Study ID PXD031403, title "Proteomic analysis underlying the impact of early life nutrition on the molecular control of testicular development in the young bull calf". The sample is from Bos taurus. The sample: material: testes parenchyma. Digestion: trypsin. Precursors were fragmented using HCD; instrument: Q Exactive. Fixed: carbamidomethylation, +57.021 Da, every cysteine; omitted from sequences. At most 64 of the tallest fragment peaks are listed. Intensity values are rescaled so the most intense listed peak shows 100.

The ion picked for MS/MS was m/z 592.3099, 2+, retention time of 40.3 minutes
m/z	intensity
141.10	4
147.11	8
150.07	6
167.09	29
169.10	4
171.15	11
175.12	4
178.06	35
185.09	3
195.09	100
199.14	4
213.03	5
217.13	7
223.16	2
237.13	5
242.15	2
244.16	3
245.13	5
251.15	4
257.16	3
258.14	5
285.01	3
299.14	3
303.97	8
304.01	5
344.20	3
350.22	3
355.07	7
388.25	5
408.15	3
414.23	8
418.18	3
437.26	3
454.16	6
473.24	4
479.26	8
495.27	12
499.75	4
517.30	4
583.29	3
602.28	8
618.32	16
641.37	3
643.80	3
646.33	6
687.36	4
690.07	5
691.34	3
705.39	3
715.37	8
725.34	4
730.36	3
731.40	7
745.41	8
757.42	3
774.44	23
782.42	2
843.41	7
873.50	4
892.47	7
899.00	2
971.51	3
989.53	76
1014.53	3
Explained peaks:
147.11: y1 +K
388.25: y3 +LQ
517.30: y4 +E
646.33: y5 +E
745.41: y6 +V
892.47: y7 +F
989.53: y8 +P
495.27: y8++
195.09: b2 +GH
257.16: y2-H2O
258.14: y2-NH3
971.51: y8-H2O
167.09: a2
217.13: int(PF-CO)
242.15: int(LQ)
245.13: int(PF)
344.20: int(PFV)
473.24: int(PFVE)
602.28: int(PFVEE)
715.37: int(PFVEEL)
Putative peptide: GHPFVEELQK
Assignment confidence: 99%
Also possible: none
Chemical formula: C54H82N14O16; Intensity explained: 54%; Backbone bonds with an ion: 7 of 9; From protein: Corrinoid adenosyltransferase MMAB (MMAB, Q58D49); Protein positions: 101-110; Observed mass: 1182.605 Da; Residues the ladder does not order: G1-H2, L8-Q9